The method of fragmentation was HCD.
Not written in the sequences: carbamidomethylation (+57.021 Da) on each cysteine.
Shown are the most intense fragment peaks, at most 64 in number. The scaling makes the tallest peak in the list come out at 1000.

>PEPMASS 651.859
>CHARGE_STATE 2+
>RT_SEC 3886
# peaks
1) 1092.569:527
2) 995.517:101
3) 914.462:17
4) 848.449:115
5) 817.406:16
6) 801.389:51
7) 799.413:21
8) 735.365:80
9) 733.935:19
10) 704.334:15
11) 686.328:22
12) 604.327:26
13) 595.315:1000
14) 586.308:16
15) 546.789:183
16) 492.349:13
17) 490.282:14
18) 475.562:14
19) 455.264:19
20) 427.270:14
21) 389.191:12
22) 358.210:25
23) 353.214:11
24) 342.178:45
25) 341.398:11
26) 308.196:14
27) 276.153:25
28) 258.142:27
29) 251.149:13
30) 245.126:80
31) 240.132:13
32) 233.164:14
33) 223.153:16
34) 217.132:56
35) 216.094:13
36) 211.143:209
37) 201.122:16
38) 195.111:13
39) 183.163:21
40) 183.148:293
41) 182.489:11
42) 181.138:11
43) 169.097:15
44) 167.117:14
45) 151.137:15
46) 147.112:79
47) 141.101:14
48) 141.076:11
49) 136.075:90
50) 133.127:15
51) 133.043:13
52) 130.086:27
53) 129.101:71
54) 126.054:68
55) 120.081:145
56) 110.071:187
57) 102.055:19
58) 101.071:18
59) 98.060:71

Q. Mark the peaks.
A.
  147.112 y1 +K
  276.153 y2 +E
  490.282 y4 +TL
  604.327 y5 +N
  735.365 y6 +M
  848.449 y7 +I
  995.517 y8 +F
  1092.569 y9 +P
  546.789 y9++
  595.315 y10++ +P
  211.143 b2 +IP
  308.196 b3 +P
  455.264 b4 +F
  129.101 y1-H2O
  130.086 y1-NH3
  258.142 y2-H2O
  586.308 y10-H2O++
  183.148 a2
  427.270 a4
  167.117 int(PP-CO)
  195.111 int(PP)
  217.132 int(PF-CO)
  245.126 int(PF)
  342.178 int(PPF)
  358.210 int(PFI)
  704.334 int(PFIMNT)
  102.055 immonium E
  120.081 immonium F

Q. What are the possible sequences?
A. IPPFIMNTLEK - 99%

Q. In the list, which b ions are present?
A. b2, b3 and b4.

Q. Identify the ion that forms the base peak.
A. The peak at m/z 595.315 is y10++: the last 10 residues (PPFIMNTLEK), charge 2+.

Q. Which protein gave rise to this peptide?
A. Sideroflexin-1 (SFXN1, Q9H9B4), residues 243 to 253.